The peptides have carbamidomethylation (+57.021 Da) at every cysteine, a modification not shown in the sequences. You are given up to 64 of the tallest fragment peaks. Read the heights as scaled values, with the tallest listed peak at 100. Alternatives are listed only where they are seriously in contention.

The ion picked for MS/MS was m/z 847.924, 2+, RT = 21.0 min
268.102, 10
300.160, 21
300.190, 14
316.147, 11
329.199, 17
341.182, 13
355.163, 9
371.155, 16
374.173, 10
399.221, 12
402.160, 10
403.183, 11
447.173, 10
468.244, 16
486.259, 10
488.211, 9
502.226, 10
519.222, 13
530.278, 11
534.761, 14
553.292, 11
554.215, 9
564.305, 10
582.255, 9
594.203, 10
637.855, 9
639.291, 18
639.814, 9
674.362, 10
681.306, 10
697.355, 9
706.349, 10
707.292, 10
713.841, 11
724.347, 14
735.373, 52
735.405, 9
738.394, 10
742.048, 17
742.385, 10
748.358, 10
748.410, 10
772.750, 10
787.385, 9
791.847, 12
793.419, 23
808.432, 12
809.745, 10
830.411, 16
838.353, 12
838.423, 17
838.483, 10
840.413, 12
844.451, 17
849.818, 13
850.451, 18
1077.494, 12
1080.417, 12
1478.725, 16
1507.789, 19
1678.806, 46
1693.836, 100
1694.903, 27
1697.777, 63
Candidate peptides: {"ADIVSFNNVGNIEFR": 0.45, "ADLVSFNNVGNIEFR": 0.45}
The sequence fits with Ile and with Leu.
Peak labels (best match): b(3)+ at 300.160, b(4)+ at 399.221, b(5)-H2O+ at 468.244, b(5)+ at 486.259, y(4)+ at 564.305, y(11)-H2O++ at 639.814, y(6)+ at 735.373

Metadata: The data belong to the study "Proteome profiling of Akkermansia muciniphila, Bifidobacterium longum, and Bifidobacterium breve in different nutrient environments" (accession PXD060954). The sample was prepared from Akkermansia muciniphila ATCC BAA-835. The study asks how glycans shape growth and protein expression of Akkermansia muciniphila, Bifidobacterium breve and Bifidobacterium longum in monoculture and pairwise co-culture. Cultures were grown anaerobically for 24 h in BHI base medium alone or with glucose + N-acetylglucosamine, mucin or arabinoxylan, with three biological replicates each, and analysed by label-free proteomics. Conditions of this sample: strain: ATCC BAA-835; treatment: monoculture; medium: BHI base medium; material: cell pellet; time: 24 h. Peptides were produced with trypsin as the protease. Instrument = timsTOF Pro.